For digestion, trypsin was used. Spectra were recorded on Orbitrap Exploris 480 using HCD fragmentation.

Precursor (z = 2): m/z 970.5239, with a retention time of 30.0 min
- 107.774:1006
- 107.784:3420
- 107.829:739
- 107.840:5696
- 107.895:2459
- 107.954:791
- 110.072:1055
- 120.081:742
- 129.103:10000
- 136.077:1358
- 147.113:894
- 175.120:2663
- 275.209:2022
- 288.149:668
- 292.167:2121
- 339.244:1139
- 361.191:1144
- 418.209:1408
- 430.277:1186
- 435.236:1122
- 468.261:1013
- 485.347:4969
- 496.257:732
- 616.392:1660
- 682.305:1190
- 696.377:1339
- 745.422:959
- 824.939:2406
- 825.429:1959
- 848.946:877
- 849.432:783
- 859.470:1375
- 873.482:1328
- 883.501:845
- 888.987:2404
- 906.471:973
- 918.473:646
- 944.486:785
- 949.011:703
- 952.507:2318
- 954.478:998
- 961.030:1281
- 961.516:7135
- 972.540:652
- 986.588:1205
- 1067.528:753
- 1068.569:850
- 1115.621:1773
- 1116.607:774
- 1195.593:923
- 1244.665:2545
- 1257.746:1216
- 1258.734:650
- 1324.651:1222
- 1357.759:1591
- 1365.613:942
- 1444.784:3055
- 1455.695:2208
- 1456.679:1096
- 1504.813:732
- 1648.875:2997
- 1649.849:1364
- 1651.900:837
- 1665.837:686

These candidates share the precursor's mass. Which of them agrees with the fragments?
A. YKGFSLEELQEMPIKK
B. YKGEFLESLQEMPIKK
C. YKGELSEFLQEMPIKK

A. Number of matched b and y ions: 22 for A, 16 for B and 16 for C.

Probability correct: 99%
Identified fragments:
147.11 y1
275.21 y2
485.35 y4
616.39 y5
745.42 y6
873.48 y7
986.59 y8
1115.62 y9
1244.67 y10
1357.76 y11
1444.78 y12
1648.88 y14
824.94 y14++
888.99 y15++
292.17 b2
496.26 b4
696.38 b6
825.43 b7
954.48 b8
1195.59 b10
1324.65 b11
1455.70 b12
1665.84 b14
129.10 y1-H2O
468.26 a4
961.52 prec-H2O++
339.24 int(PIK)
120.08 Imm-F
136.08 Imm-Y